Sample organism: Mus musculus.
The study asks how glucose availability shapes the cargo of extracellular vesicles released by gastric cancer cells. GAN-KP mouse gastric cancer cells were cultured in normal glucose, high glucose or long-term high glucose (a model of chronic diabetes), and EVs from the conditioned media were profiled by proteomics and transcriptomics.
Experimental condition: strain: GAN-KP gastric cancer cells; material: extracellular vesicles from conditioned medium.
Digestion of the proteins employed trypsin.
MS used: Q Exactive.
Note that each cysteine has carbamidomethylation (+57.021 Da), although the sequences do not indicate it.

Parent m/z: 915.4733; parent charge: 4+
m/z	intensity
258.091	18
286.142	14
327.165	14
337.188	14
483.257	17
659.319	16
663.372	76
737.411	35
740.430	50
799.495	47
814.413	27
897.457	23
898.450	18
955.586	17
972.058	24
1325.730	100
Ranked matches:
1) TPTQMVGVTPCVSGPLEDGLFFPGSEGVVTLELPK (low, 60%)
2) something else (low, 40%)
Fragment assignments: 799.50 y7; 955.59 y9 +GV; 1325.73 y13; 663.37 y13(2+); 814.41 b8; 897.46 b9-18; 258.09 int(PC); 286.14 int(DGL); 327.17 int(PTQ)